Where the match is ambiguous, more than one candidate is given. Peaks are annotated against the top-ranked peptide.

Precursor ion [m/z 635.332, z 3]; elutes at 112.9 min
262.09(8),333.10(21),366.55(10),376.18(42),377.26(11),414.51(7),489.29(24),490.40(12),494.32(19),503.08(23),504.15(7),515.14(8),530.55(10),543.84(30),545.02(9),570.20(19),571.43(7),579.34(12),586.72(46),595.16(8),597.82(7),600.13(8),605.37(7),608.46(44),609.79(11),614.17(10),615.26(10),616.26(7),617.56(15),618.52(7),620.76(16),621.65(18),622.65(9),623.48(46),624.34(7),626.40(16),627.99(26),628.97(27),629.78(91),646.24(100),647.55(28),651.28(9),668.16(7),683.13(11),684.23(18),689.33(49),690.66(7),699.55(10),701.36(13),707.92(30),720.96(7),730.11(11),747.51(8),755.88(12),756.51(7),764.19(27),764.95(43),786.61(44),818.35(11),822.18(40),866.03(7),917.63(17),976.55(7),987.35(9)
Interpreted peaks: 262.09 -> y2 +SR, 333.10 -> y3 +A, 503.08 -> y5 +GL, 689.33 -> y7 +GE, 818.35 -> y8 +E, 629.78 -> y12^2, 515.14 -> b3 +(tmt)-LAT, 646.24 -> b4 +M, 987.35 -> b7 +PPM(ox), 543.84 -> b8^2 +V, 608.46 -> b9^2 +E, 701.36 -> b11^2 +GE, 730.11 -> b12^2 +G, 786.61 -> b13^2 +L, 822.18 -> b14^2 +A, 614.17 -> y6-H2O, 627.99 -> b10-H2O^2, 720.96 -> b12-H2O^2, 504.15 -> y5 13C
Sequence: (tmt)-LATMPPM(ox)VEGEGLASR [secure]
PTMs: a TMT 6/10/11-plex tag on the N-terminus and oxidation on M7; Calculated mass: 1902.9746 Da; Cleavages seen: 9 of 15; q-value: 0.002; Measured neutral mass: 1902.974 Da

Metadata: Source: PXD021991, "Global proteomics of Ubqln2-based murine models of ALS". Species listed for the study: Homo sapiens and Mus musculus. The sample: material: hippocampus; tmt channels: Ubqln2 knockout and wild type littermates mixed; method: TMT10-plex SPS-MS3, Orbitrap Fusion; fraction: 8. Proteins were cut into peptides with trypsin. Fragmented by CID. MS2 resolution: low (0.5 m/z tolerance).